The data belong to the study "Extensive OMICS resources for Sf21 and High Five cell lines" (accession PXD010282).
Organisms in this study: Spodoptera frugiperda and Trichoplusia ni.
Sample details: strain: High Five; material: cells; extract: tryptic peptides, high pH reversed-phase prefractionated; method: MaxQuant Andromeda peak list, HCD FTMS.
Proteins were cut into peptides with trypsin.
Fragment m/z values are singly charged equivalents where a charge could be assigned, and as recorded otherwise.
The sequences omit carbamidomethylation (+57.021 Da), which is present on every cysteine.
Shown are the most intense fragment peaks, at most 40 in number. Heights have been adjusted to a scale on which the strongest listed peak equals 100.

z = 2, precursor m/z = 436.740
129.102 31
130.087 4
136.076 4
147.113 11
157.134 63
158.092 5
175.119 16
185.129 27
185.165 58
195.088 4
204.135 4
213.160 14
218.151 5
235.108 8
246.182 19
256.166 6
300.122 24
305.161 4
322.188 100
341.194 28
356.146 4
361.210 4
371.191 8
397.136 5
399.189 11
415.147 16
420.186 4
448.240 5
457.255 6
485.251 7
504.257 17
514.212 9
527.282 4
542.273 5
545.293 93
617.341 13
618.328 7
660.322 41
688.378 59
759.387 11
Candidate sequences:
- LVDPSDVK 0.99
Modified residues: none
Molecular formula: C38H65N9O14
Calculated monoisotopic mass: 871.4651 Da
Intensity explained: 46%
Observed mass: 871.465 Da
Stretches of unproven order: none
Fragment matches:
- y5, 545.29
- a2, 185.17
- y6, 660.32
- y1-H2O, 129.10
- int. DPS, 300.12
- y2, 246.18
- int. DPSD, 415.15
- b2, 213.16
- y1, 147.11
- y7, 759.39
- int. VDPS, 399.19
- y7-H2O²⁺, 371.19
- y4, 448.24
- y3, 361.21
- y5-H2O, 527.28
- y1-NH3, 130.09